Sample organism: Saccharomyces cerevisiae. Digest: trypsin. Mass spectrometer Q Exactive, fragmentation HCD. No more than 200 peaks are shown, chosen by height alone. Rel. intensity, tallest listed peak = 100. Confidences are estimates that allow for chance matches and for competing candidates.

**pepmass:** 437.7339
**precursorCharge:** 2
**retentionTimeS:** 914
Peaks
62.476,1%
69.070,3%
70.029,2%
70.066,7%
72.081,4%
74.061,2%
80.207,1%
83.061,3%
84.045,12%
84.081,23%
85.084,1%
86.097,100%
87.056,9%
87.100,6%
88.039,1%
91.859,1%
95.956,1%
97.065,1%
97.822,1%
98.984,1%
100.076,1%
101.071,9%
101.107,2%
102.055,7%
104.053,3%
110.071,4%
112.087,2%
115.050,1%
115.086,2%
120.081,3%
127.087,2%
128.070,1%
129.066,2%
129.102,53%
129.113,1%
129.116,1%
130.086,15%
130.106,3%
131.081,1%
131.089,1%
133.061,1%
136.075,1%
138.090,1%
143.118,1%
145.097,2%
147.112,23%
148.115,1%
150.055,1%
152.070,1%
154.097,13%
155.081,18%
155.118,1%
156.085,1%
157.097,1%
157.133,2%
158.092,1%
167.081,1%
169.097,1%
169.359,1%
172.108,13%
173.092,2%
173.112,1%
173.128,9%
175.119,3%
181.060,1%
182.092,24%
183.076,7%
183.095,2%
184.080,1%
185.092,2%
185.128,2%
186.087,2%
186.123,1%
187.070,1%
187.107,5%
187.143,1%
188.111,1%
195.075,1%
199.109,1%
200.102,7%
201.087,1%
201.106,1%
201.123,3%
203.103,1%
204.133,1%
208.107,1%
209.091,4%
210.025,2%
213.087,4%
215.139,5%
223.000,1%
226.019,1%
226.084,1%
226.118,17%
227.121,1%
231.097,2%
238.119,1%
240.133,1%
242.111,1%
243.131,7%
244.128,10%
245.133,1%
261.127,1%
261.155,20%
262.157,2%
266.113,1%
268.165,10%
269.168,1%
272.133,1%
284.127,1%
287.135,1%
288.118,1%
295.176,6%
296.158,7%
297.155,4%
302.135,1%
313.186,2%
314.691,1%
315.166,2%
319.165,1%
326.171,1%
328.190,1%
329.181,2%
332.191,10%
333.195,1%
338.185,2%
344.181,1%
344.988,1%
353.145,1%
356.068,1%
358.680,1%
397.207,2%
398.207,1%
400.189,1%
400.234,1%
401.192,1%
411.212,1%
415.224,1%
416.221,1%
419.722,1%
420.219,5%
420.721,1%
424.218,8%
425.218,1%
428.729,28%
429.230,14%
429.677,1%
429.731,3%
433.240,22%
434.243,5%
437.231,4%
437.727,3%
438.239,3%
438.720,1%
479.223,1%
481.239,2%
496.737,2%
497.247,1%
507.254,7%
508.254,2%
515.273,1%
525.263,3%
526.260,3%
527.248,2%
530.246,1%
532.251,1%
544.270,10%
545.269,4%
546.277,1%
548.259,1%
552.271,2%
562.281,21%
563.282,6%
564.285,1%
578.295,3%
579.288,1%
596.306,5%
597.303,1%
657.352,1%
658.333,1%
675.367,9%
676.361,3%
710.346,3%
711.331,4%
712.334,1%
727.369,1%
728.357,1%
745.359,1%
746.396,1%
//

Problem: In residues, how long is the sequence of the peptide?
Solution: 8 amino acid residues.

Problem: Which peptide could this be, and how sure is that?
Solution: QAIETANK
Certainty: confident
Not ruled out: none

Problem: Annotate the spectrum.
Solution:
86.10 immonium L/I
129.10 y1-H2O
428.73 prec-H2O++
182.09 b2-H2O
147.11 y1
84.08 immonium K-NH3
433.24 y4
562.28 y5
261.16 y2
155.08 TA-H2O internal
130.09 y1-NH3
429.23 prec-H2O++ 13C
172.11 a2
84.05 immonium E-H2O
244.13 y2-NH3
544.27 y5-H2O
332.19 y3
675.37 y6
87.06 immonium N
101.07 a1
424.22 b4-H2O
200.10 b2
102.06 immonium E
243.13 IE internal
183.08 b2-NH3
296.16 b3-NH3
295.18 b3-H2O
563.28 y5 13C
87.10 immonium L/I 13C
596.31 b6-H2O
215.14 IE-CO internal
434.24 y4 13C
213.09 ET-H2O internal
711.33 b7-NH3
545.27 y5-H2O 13C
525.26 b5-H2O
429.73 prec-H2O++ 13C2
710.35 b7-H2O
157.13 AI-CO internal
101.11 immonium K
173.09 TA internal
145.10 TA-CO internal
329.18 y6-H2O++
313.19 b3
338.19 y6++
183.10 b2-H2O 13C
262.16 y2 13C
315.17 y3-NH3
185.13 AI internal
74.06 immonium T
231.10 ET internal
186.09 AN internal
156.09 TA-H2O internal 13C
326.17 IET-H2O internal
746.40 y7
85.08 immonium K-NH3 13C
712.33 b7-NH3 13C
333.20 y3 13C
425.22 b4-H2O 13C
131.09 y1-NH3 13C
148.12 y1 13C
287.14 TAN internal
415.22 y4-H2O
657.35 y6-H2O
344.18 IET internal
173.11 a2 13C
546.28 y5-H2O 13C2
203.10 ET-CO internal
564.29 y5 13C2
658.33 y6-NH3
302.14 ETA internal
728.36 b7
245.13 y2-NH3 13C
201.11 b2 13C
184.08 b2-NH3 13C
158.09 AN-CO internal

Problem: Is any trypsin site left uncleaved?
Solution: None present.

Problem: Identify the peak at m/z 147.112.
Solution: m/z 147.112 is labelled y1, which refers to the last residue (K), charge 1+.